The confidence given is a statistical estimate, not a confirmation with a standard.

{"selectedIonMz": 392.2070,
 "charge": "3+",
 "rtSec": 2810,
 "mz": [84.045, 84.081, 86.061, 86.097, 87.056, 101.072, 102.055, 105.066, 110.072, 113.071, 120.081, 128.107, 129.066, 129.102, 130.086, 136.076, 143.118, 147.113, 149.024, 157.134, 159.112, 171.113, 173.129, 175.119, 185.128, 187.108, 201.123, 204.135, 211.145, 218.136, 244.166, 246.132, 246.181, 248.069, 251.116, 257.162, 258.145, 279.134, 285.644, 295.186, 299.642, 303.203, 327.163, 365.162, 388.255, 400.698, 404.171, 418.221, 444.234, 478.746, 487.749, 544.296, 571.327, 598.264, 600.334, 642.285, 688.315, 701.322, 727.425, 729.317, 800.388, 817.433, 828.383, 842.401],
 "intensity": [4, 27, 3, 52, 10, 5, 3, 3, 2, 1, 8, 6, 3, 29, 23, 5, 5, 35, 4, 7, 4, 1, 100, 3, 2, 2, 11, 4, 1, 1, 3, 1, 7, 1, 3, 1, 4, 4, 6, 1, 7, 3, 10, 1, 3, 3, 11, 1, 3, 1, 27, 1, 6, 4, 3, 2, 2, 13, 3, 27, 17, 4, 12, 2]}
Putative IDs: {"SLSC[Carbamidomethyl]RPPMVK": 0.99}
Molecular formula: C49H87N15O14S2 | Matched intensity: 60% | Precursor neutral mass: 1173.599 Da | Order taken from the database: P6-M8
Ion assignments:
mz,ion
84.081,imm. K-NH3
86.097,imm. L/I
129.102,y1-H2O
130.086,y1-NH3
147.113,y1
173.129,a2
201.123,b2
246.181,y2
248.069,int. SC[Carbamidomethyl]
404.171,int. SC[Carbamidomethyl]R
444.234,y7^2+
478.746,y8-H2O^2+
487.749,y8^2+
544.296,y9^2+
571.327,y5
727.425,y6

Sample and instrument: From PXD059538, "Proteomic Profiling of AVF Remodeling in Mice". Source organism: Mus musculus. Sample conditions: material: inferior vena cava tissue; time: postoperative day 7. The digestion used trypsin. Mass spectrometer: Q Exactive HF.